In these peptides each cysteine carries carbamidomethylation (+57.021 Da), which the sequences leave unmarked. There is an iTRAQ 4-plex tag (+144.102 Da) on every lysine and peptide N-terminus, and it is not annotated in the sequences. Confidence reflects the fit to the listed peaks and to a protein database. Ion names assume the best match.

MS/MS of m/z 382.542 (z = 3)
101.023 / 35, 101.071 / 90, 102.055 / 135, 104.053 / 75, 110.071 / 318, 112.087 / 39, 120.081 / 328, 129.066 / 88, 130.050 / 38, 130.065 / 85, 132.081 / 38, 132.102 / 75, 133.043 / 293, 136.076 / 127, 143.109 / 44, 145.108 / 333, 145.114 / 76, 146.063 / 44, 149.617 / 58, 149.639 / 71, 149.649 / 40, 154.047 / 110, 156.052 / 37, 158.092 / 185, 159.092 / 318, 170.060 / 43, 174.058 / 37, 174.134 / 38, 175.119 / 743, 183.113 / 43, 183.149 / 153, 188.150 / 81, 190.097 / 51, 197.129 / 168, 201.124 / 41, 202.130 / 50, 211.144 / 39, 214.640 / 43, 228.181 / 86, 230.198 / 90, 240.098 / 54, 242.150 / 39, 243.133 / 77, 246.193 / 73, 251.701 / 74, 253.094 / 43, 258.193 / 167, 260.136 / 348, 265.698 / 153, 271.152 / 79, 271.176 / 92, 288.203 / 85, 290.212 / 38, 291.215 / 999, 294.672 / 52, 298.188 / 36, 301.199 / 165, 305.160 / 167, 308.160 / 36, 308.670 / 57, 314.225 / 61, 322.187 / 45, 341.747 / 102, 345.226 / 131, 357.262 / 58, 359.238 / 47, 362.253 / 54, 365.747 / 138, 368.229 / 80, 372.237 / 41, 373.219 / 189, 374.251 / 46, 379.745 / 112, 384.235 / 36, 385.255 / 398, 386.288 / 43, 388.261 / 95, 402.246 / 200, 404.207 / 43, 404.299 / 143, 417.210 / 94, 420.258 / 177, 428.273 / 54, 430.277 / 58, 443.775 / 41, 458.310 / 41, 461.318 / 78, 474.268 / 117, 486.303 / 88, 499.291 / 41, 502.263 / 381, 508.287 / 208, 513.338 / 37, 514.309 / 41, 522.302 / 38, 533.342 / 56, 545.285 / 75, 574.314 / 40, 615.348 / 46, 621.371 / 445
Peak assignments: y1 (175.119), y2 (288.203), y3 (385.255), y4 (545.285), b1 (260.136), b2 (373.219), b3 (502.263), y1-17 (158.092), y2-17 (271.176), y3-17 (368.229), a2 (345.226), a3 (474.268), imm. E (102.055), imm. R-17 (112.087), imm. C(cam) (133.043), cleaved tag (145.108)
Putative peptide: DIEVCPLR
Probability: 99%
Elemental formula: C46[13C]3H84N13[15N]O15S
Calculated mass: 1144.6032 Da
Backbone bonds with an ion: 7 of 7
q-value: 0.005
From protein: Inactive serine protease 54 (Prss54, Q7M756)
Taxon: Mus musculus

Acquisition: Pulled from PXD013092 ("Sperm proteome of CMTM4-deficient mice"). Organism(s): Mus musculus. Sample conditions: material: sperm; itraq mix: Cmtm4 knockout and wild type. Digest: trypsin. Spectra from Q Exactive.